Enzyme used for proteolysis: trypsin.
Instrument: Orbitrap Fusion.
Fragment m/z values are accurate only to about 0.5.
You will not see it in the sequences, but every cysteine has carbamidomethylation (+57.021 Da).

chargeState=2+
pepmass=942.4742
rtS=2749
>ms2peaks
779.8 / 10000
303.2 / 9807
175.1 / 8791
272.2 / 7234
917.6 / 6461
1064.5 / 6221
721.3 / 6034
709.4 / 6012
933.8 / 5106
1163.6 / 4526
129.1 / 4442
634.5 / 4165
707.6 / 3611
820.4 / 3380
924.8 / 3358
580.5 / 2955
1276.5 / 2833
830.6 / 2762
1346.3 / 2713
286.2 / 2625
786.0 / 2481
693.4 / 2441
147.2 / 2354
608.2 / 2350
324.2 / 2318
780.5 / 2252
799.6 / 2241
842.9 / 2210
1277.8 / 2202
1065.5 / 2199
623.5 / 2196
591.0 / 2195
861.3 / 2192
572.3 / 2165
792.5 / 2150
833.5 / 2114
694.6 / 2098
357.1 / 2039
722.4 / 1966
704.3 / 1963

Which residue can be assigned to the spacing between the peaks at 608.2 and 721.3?
A gap of 113.1 fits leucine or isoleucine (L/I), residue mass 113.1.

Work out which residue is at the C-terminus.
Residue: arginine (R).

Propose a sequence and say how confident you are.
WGLNHLVFHAPGHDQR
Estimated confidence: 99%

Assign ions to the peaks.
y1 175.1 | y2-NH3 286.2 | y2 303.2 | b3 357.1 | b5 608.2 | a6 693.4 | b6-NH3 704.3 | y12++ 707.6 | y6 709.4 | b6 721.3 | b6 isotope 722.4 | y7 780.5 | a7 792.5 | b7 820.4 | y8 917.6 | precursor-H2O++ 933.8 | y9 1064.5 | y9 isotope 1065.5 | y10 1163.6 | y11 1276.5